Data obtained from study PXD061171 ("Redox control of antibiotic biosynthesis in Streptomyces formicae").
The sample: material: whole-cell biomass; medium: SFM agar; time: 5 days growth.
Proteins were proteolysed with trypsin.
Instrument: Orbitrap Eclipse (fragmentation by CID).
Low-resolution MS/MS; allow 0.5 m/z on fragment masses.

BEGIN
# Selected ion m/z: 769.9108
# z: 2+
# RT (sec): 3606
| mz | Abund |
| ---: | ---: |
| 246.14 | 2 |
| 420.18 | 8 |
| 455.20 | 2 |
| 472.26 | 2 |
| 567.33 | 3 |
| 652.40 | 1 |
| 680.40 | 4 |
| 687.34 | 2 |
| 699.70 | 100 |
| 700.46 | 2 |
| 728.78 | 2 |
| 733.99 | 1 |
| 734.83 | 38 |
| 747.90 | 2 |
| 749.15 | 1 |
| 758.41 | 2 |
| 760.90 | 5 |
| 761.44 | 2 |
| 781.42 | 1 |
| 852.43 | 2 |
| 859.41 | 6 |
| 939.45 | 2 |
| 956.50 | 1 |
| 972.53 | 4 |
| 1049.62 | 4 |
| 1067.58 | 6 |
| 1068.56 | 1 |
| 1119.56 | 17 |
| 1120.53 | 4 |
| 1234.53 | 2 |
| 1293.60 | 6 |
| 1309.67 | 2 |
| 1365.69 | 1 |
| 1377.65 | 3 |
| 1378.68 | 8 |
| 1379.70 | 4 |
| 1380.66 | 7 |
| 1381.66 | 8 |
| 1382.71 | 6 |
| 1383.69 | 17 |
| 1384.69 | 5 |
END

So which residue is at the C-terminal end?
Arginine, R.

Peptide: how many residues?
Number of residues: 11.

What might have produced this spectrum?
1. [+304.2071]-DFITASQPEAR: 0.99

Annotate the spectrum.
  246.14 y2
  472.26 y4
  859.41 y8
  972.53 y9
  1119.56 y10
  420.18 b1
  567.33 b2
  680.40 b3
  781.42 b4
  852.43 b5
  939.45 b6
  1067.58 b7
  1293.60 b9
  455.20 y4-NH3
  1049.62 b7-H2O
  652.40 a3
  760.90 prec-H2O++
  1068.56 b7 13C
  1120.53 y10 13C

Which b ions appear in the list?
b1, b2, b3, b4, b5, b6, b7 and b9.